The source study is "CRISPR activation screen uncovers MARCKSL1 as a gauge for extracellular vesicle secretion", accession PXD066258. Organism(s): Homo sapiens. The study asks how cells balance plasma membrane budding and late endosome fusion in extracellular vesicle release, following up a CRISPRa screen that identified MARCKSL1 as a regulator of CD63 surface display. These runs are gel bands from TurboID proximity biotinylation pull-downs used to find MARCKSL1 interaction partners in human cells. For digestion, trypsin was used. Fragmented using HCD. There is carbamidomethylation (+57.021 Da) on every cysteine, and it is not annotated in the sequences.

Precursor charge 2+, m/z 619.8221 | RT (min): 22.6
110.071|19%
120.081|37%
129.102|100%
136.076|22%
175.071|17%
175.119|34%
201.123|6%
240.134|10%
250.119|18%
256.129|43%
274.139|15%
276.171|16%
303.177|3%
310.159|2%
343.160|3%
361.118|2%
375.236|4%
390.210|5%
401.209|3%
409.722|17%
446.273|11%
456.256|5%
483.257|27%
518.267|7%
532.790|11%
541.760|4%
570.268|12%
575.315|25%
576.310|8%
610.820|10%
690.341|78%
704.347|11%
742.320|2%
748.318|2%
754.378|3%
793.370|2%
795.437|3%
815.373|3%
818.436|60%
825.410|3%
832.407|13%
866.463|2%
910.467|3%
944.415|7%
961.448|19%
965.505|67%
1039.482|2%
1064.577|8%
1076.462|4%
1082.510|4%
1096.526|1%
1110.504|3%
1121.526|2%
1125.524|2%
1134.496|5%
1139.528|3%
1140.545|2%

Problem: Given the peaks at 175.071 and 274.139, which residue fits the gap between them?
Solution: A residue mass of 99.068, that of valine (V), matches the observed gap of 99.068.

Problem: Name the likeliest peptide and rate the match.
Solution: SSVFKDEATVR
Estimated confidence: near certain, 99%

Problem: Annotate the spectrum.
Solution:
mz,ion
690.34,y6
965.51,y8
818.44,y7
256.13,b3-H2O
120.08,immonium F
175.12,y1
483.26,y8 2+
575.32,y5
409.72,y7 2+
175.07,b2
276.17,int FK
274.14,b3
532.79,y9 2+
446.27,y4
610.82,p-H2O 2+
576.31,y10 2+
1064.58,y9
201.12,int TV
375.24,y3
401.21,y7-NH3 2+
793.37,b7